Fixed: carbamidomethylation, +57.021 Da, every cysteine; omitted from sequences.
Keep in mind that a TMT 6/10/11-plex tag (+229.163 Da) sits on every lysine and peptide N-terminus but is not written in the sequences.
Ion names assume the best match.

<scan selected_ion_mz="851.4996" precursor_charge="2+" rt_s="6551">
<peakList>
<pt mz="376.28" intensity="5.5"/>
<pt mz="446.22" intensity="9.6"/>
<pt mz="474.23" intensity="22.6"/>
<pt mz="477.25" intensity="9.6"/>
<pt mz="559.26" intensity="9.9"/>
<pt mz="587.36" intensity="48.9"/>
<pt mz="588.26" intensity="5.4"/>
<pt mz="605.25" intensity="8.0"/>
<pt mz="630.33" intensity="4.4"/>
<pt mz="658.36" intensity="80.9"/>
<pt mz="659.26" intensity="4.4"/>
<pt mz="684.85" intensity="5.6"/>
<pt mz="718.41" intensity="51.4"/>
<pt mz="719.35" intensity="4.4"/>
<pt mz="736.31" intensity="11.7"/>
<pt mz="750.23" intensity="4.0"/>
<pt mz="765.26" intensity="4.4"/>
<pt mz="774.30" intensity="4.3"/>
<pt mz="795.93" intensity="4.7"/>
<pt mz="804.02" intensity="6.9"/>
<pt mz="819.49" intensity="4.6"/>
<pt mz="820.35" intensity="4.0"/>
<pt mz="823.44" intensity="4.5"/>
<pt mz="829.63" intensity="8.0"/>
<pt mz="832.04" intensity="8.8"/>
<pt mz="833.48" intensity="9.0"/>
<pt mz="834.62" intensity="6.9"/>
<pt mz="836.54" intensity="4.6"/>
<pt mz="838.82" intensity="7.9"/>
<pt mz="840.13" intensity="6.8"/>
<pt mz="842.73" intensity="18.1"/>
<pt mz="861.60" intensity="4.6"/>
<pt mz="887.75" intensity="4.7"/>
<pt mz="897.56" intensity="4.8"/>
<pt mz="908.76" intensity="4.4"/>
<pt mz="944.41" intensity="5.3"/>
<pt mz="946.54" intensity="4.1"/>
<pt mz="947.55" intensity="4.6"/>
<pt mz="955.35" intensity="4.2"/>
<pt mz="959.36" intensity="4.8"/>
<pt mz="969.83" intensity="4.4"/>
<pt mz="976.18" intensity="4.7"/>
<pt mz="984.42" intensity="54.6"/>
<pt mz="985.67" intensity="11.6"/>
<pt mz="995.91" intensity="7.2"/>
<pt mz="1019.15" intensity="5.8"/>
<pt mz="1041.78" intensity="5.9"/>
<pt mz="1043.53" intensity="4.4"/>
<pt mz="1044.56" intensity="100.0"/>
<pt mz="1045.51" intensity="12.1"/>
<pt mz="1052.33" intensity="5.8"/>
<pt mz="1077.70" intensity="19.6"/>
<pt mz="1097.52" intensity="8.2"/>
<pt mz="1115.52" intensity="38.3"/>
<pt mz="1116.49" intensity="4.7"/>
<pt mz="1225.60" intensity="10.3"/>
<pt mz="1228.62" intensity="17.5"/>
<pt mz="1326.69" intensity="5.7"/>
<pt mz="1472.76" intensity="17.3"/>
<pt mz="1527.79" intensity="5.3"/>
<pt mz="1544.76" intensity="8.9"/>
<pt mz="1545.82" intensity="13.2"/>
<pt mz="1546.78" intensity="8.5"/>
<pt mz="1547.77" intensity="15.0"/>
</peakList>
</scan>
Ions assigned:
376.28	y1 +K
477.25	y2 +T
605.25	y3 +Q
718.41	y4 +L
833.48	y5 +D
947.55	y6 +N
1044.56	y7 +P
1115.52	y8 +A
1228.62	y9 +L
474.23	b2 +PF
587.36	b3 +L
658.36	b4 +A
984.42	b7 +PND
1097.52	b8 +L
1225.60	b9 +Q
1326.69	b10 +T
446.22	a2
559.26	a3
630.33	a4
842.73	p-H2O++
659.26	b4 13C
719.35	y4 13C
1045.51	y7 13C
1116.49	y8 13C
ID: PFLAPNDLQTK
Match confidence: almost certain, 99%
Next best: none close
Modifications: only the fixed ones; Molecular formula: C73[13C]8H130N16[15N]2O21; Calculated monoisotopic mass: 1700.9867 Da; Mass error: -1.2 ppm; Intensity explained: 66%; Backbone bonds with an ion: 9 of 10; Protein: Atlastin-1 (ATL1, Q8WXF7); Protein positions: 380-390; Precursor neutral mass: 1700.985 Da

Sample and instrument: The material is from Homo sapiens. Digestion protease: trypsin. Precursors were fragmented using CID; instrument: Orbitrap Fusion. Fragment tolerance: 0.5 m/z.